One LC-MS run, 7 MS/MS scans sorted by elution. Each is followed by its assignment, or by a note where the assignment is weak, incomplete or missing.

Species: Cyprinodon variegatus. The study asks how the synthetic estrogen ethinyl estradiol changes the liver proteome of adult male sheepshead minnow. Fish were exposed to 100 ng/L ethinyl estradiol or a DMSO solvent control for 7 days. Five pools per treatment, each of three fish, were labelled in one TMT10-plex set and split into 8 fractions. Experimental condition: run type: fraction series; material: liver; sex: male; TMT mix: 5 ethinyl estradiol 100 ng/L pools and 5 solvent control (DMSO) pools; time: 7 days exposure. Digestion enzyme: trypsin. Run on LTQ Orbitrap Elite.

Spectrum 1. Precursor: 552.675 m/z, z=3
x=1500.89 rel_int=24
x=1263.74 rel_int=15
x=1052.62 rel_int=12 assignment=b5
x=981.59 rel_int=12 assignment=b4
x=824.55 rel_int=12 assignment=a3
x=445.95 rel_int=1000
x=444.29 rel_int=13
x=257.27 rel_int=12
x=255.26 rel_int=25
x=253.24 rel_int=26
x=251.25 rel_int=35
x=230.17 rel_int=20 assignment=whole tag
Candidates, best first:
  (tmt)-K(tmt)QHEAVEK(tmt) | 90%
Calculated monoisotopic mass: 1654.9975 Da

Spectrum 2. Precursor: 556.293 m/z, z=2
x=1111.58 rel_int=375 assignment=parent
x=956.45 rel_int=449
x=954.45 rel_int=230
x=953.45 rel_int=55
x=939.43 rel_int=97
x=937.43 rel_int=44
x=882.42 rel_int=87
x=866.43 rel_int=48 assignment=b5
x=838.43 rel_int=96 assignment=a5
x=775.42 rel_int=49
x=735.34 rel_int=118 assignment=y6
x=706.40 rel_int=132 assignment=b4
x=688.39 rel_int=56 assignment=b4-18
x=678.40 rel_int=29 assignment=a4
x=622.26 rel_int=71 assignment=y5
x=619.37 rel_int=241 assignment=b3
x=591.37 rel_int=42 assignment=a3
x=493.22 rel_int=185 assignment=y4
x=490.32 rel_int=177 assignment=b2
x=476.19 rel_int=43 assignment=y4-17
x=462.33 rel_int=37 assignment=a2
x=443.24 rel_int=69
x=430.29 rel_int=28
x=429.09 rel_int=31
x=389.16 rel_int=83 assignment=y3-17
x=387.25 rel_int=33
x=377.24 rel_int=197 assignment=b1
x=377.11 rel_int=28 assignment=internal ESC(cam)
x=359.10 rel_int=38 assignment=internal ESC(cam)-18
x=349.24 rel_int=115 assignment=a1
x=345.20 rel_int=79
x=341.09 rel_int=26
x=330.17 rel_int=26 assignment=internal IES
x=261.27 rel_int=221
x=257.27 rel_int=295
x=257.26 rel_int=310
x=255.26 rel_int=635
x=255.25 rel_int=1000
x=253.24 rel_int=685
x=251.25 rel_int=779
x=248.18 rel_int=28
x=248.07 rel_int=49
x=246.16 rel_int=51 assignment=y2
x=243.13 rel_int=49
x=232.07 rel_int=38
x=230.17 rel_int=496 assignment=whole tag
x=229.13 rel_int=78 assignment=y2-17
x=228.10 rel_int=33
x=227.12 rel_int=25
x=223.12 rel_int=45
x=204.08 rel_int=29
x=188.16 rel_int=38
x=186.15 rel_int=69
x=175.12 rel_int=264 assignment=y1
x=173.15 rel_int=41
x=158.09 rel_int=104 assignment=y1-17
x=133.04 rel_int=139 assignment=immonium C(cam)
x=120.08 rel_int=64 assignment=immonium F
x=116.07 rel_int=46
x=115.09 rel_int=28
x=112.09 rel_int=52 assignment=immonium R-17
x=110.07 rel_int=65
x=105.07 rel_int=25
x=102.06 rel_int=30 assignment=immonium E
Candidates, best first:
  (tmt)-FIESC(cam)AR | 99%
Calculated monoisotopic mass: 1110.5695 Da | From protein: UDP-glucose 6-dehydrogenase (A0A3Q2DVF3) | Protein positions: 108-114

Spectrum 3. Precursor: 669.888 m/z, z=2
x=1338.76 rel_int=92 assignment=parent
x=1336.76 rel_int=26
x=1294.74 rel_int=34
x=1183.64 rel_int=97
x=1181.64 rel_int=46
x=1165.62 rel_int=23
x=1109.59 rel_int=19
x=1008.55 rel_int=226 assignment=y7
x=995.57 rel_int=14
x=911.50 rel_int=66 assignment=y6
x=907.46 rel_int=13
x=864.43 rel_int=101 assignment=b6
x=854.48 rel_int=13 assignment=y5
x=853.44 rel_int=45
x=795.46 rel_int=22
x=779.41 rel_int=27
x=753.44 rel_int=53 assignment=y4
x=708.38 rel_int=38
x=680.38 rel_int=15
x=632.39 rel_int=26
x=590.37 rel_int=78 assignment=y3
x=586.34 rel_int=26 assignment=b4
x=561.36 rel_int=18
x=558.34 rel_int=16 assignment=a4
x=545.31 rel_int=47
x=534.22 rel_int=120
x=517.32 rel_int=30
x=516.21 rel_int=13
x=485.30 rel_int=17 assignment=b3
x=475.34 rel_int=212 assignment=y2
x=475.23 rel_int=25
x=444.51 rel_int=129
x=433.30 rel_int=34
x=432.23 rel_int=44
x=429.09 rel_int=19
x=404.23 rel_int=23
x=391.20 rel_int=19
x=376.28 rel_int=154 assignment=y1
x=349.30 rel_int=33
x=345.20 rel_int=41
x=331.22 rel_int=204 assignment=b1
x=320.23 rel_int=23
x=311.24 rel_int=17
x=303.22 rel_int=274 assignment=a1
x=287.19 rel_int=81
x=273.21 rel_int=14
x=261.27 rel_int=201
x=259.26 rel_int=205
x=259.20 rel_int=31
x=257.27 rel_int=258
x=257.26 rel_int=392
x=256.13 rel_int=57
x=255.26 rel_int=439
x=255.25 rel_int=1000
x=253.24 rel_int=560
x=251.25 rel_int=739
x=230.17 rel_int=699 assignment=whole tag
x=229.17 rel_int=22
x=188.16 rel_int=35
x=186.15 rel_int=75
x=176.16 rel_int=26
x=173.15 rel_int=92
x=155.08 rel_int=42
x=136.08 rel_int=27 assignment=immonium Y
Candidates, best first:
  (tmt)-TPGTYDVK(tmt) | 99%
Calculated monoisotopic mass: 1337.7597 Da | From protein: Peroxisomal sarcosine oxidase (A0A3Q2CPC8) | Protein positions: 232-239
Likely also present: (tmt)-DSLYAQGK(tmt) (2+, m/z 670.39): b2 at 432.23 | y2 at 433.30 | b3 at 545.31 | y3 at 561.36 | y4 at 632.39 | b4 at 708.38 | b5 at 779.41 | y5 at 795.46 | y7 at 995.57

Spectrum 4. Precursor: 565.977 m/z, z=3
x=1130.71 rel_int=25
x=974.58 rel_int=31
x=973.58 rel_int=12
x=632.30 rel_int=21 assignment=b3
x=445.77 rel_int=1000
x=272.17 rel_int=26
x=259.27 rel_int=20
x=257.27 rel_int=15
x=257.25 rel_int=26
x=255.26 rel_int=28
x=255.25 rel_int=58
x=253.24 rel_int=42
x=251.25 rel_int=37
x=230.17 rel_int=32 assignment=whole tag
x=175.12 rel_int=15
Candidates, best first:
  (tmt)-C(cam)NQVVYPTEK(tmt) | 60%

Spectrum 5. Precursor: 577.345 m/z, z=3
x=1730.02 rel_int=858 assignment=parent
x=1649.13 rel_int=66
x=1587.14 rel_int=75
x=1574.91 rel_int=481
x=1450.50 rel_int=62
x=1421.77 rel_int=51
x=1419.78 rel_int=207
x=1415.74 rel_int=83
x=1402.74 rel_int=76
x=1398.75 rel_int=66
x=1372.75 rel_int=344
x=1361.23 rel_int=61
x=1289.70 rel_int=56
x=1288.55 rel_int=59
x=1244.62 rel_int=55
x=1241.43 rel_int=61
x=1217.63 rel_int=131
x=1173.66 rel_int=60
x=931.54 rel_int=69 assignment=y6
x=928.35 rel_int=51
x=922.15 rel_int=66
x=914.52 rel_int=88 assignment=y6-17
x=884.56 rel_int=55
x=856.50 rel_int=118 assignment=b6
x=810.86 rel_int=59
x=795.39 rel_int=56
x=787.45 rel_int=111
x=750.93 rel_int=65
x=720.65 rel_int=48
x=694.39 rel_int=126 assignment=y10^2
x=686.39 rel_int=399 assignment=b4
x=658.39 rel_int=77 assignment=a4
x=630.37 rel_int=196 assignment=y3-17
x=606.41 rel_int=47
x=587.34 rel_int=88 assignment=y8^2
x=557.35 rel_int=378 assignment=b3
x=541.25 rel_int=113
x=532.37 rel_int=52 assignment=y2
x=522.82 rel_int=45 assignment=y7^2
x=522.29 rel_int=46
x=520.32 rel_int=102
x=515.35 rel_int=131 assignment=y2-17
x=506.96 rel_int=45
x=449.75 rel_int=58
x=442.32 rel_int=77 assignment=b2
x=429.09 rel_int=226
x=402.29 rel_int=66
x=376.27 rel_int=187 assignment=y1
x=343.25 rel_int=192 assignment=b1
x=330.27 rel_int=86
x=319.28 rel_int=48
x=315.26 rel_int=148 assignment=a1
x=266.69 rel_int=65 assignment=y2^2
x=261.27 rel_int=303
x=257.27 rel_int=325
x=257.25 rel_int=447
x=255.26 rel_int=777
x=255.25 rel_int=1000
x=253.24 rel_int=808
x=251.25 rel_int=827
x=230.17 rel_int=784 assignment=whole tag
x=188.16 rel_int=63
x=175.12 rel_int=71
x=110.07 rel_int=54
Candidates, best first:
  (tmt)-LVDELGNLDRK(tmt) | 99%
Calculated monoisotopic mass: 1729.0140 Da | From protein: FinTRIM family, member 82 (A0A3Q2D7F3) | Protein positions: 141-151

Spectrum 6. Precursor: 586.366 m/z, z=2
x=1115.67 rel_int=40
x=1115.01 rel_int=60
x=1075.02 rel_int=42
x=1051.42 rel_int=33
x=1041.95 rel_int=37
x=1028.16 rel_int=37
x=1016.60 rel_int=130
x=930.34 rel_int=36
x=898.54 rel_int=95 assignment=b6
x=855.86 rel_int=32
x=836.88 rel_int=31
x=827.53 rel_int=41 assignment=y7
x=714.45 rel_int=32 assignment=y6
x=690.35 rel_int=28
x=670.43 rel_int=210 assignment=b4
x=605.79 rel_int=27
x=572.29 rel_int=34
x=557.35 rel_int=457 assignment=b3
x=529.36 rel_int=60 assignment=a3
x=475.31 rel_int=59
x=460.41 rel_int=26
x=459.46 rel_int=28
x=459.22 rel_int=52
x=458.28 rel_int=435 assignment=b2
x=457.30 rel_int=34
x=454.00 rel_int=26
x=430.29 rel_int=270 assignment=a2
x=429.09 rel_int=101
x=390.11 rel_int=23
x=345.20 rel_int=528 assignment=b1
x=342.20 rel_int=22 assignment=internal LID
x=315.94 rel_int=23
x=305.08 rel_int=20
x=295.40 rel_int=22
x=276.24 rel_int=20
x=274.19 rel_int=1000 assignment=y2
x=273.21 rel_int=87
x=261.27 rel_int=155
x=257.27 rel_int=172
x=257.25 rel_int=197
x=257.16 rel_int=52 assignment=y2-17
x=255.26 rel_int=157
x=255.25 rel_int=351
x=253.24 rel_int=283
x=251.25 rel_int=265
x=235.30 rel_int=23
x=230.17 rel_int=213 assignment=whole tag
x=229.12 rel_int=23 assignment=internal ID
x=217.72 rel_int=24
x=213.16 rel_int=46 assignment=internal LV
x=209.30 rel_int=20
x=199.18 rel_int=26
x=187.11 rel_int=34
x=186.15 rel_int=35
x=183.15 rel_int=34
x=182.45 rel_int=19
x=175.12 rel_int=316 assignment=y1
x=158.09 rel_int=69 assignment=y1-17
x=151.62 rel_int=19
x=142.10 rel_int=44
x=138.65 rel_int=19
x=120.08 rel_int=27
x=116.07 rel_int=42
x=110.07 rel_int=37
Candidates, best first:
  (tmt)-DLVLIDVR | 98%
Calculated monoisotopic mass: 1170.7175 Da | From protein: Thiosulfate sulfurtransferase like domain containing 1 (A0A3Q2E2L6) | Protein positions: 19-26

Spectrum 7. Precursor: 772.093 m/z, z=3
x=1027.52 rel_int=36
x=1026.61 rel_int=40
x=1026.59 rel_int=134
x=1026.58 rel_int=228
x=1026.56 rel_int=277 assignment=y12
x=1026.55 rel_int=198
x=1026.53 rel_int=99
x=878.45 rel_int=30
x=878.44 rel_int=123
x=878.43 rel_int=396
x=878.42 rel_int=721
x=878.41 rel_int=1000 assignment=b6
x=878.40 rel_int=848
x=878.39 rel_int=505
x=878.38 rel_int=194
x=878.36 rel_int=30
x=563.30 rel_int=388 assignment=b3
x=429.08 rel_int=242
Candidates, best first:
  (tmt)-FADEADVVIVGGGPAGLSAAIR | 60%